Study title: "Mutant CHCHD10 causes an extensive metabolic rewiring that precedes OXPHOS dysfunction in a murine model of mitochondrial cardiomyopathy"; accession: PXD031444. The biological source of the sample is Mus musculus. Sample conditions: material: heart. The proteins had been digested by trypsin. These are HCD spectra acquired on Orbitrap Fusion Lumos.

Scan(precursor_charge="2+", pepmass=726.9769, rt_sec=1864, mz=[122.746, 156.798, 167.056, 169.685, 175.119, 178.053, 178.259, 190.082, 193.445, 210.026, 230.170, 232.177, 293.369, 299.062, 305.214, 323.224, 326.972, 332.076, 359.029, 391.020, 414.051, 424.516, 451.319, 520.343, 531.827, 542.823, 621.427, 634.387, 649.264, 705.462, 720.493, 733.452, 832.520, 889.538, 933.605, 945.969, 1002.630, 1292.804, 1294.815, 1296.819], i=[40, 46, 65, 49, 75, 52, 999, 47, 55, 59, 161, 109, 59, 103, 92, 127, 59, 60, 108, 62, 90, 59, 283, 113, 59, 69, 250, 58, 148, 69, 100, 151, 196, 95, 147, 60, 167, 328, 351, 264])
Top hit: SK(tmtpro)GGVVGIK(tmtpro)
ID confidence: 0.99
Modifications: a TMTpro tag on K2 and a TMTpro tag on K9; Molecular formula: C53[13C]14H119N13[15N]4O17; Explained intensity: 31%; Cleavages seen: 6 of 8; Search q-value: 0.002; Neutral mass: 1451.939 Da; Residues whose order the peaks leave open: S1-K2
Fragment matches: 305.214 cleaved tag; 451.319 y1; 520.343 b2; 621.427 y3; 634.387 b4; 705.462 a5; 720.493 y4; 733.452 b5; 832.520 b6; 889.538 b7; 933.605 y7; 1002.630 b8